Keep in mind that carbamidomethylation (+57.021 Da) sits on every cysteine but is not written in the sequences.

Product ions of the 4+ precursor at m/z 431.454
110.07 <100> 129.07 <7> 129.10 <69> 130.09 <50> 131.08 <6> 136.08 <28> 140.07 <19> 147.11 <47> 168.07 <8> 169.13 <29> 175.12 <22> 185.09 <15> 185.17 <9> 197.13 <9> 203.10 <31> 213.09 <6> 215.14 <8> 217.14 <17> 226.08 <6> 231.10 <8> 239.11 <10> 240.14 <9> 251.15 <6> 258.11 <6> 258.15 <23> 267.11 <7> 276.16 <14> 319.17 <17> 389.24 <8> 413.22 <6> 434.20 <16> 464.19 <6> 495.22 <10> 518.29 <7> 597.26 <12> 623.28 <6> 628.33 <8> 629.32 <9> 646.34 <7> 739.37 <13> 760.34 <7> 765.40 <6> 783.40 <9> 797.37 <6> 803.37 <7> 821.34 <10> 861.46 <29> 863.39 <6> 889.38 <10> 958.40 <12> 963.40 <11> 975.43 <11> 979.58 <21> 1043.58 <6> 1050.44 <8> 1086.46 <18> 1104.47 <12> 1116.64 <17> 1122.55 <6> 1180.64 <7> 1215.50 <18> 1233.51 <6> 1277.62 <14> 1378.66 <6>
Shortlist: {"TENTHELDHQEIEK": 0.99}
Mods: none; Backbone bonds with an ion: 9 of 13
Matched peaks:
- 110.07: imm. H
- 129.10: y1-H2O
- 130.09: y1-NH3
- 147.11: y1
- 203.10: a2
- 213.09: b2-H2O
- 231.10: b2
- 258.15: y2-H2O
- 276.16: y2
- 389.24: y3
- 495.22: HELD internal
- 518.29: y4
- 628.33: y5-H2O
- 629.32: y5-NH3
- 646.34: y5
- 783.40: y6
- 1122.55: y9-H2O
- 1277.62: y10
- 1378.66: y11

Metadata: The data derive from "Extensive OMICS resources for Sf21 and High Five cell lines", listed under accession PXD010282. Species listed for the study: Spodoptera frugiperda and Trichoplusia ni. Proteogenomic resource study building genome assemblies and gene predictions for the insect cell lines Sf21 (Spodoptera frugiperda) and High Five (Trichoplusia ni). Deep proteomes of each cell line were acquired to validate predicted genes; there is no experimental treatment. Sample details: strain: Sf21; material: cells; extract: tryptic peptides, high pH reversed-phase prefractionated; method: MaxQuant Andromeda peak list, HCD FTMS. Digested with trypsin. Fragment peaks have been charge-reduced to 1+ wherever their charge could be determined.